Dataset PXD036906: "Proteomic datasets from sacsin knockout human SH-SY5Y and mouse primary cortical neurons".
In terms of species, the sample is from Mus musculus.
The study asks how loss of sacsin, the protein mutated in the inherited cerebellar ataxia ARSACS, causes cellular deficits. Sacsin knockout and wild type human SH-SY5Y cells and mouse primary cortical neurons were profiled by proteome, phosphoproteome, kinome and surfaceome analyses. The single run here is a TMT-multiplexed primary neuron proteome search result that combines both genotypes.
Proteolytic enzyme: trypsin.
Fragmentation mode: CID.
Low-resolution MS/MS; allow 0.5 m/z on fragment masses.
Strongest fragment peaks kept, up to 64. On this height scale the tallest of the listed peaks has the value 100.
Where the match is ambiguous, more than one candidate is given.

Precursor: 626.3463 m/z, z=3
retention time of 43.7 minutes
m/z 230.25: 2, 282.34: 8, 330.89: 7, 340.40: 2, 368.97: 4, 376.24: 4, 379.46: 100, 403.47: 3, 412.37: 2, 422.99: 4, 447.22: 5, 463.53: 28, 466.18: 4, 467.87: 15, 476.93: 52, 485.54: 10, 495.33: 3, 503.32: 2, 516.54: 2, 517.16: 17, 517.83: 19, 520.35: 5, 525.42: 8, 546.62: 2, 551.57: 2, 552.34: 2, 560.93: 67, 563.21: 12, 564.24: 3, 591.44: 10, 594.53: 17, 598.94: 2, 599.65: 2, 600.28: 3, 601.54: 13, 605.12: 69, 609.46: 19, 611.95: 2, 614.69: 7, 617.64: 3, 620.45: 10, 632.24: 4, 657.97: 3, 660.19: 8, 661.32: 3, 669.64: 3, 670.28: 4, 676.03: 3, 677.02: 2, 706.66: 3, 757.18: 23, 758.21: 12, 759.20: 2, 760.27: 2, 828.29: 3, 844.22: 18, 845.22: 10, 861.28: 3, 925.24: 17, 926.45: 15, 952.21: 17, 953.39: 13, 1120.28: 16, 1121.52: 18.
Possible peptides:
- [TMT6plex]-AGHLAGSEPAPPPPPPR - very high, 99%
Mods: a TMT 6/10/11-plex tag on the N-terminus
Mass error: +0.7 ppm
Matched intensity: 56%
Cleavages seen: 8 of 16
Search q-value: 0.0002
From protein: Catenin delta-2 (Ctnnd2, O35927)
Protein positions: 210-226
Taxon: Mus musculus
Neutral mass: 1876.017 Da
Peak identities: 379.46 -> y7^2+; 560.93 -> b10^2+; 476.93 -> b8^2+; 463.53 -> y9^2+; 757.18 -> y7; 609.46 -> b11^2+; 952.21 -> b8; 925.24 -> y9; 1120.28 -> b10; 953.39 -> b8 M+1; 563.21 -> y5; 758.21 -> y7 M+1; 620.45 -> p-18^3+; 525.42 -> b9^2+; 660.19 -> y6; 466.18 -> y4; 368.97 -> y3; 661.32 -> y6 M+1; 564.24 -> y5 M+1; 828.29 -> y8; 599.65 -> y12^2+